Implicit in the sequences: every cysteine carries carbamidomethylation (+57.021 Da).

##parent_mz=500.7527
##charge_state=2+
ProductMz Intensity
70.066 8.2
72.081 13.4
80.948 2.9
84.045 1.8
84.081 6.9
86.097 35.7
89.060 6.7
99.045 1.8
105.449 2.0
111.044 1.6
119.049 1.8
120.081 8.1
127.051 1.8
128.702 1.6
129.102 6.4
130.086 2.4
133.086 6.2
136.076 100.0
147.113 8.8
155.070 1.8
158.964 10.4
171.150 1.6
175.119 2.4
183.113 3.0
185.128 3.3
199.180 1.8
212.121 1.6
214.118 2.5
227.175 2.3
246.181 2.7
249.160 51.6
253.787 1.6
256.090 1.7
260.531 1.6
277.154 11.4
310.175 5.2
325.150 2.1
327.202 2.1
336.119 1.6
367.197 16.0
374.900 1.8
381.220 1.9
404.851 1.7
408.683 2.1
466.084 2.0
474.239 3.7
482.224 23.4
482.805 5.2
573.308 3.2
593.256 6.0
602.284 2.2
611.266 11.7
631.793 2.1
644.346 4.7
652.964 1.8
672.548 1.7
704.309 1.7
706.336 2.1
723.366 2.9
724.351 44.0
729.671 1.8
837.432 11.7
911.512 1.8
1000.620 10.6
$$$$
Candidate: YLLEN[Deamidated]GYK
Assignment confidence: confident, 99%
Mods: deamidation on N5; Chemical formula: C47H69N9O15; Precursor mass error: -0.5 ppm; Explained intensity: 70%; Cleavages seen: 7 of 7; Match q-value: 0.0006; Protein's organism: Nitrososphaera viennensis; Neutral mass: 999.491 Da; Residues the ladder does not order: none
Peak identities: 84.045: immonium E-H2O, 84.081: immonium K-NH3, 86.097: immonium L/I, 129.102: y1-H2O, 130.086: y1-NH3, 136.076: immonium Y, 147.113: y1, 199.180: internal-LL-CO, 227.175: internal-LL, 249.160: a2, 277.154: b2, 310.175: y2, 336.119: internal-N[Deamidated]GY, 367.197: y3, 482.224: y4, 593.256: y5-H2O, 611.266: y5, 706.336: y6-H2O, 724.351: y6, 837.432: y7

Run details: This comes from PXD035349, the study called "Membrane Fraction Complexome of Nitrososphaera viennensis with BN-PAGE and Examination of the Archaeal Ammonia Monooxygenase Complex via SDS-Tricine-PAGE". Species: Nitrososphaera viennensis EN76. Sample details: strain: EN76; material: membrane fraction; medium: freshwater medium with ammonium chloride and pyruvate; setting: continuous bioreactor culture; extract: n-dodecyl-beta-D-maltoside solubilised membrane proteins, gel bands. Proteins were proteolysed with trypsin. Acquired on Q Exactive HF. The software merged each recognised isotope cluster into one peak at charge 1.